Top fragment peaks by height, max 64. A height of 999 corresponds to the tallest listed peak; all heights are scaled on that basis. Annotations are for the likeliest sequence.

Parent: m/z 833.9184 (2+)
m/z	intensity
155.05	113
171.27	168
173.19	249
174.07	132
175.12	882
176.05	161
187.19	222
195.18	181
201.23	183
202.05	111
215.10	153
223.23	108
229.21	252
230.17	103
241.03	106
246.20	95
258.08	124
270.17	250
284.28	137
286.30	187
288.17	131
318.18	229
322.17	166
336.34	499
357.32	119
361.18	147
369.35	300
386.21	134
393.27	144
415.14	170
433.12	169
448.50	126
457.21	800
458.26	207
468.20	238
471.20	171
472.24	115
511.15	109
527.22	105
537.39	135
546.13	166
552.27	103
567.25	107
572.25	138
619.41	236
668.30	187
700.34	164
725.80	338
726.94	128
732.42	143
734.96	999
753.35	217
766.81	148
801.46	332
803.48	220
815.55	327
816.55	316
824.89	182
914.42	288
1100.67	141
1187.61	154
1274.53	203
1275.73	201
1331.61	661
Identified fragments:
175.12,y1 +R
386.21,y3 +PN
457.21,y4 +A
572.25,y5 +D
700.34,y7 +GA
801.46,y8 +T
914.42,y9 +I
1100.67,y10 +W
1187.61,y11 +S
1274.53,y12 +S
1331.61,y13 +G
734.96,y14++ +H
336.34,b3 +VVH
393.27,b4 +G
567.25,b6 +SS
753.35,b7 +W
725.80,y14-H2O++
318.18,b3-H2O
171.27,a2
824.89,precursor-H2O++
458.26,y4 13C
1275.73,y12 13C
Sequence: VVHGSSWITGADAPNR, almost certain, 99%
Monoisotopic mass: 1665.8223 Da; Precursor error: -0.0 ppm; Backbone bonds with an ion: 12 of 15; Organism: Mycolicibacterium smegmatis; Measured neutral mass: 1665.822 Da; Order not shown by the fragments: G10-A11, P14-N15

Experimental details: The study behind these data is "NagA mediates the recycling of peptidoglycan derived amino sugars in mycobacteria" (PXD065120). Source organism: Mycolicibacterium smegmatis. Sample conditions: material: whole cells; medium: Middlebrook 7H9; time: mid-exponential phase (OD600 0.8); genotype: nagA deletion mutant. Enzyme: trypsin. The data come from Orbitrap Fusion. Fragment tolerance: 0.5 m/z.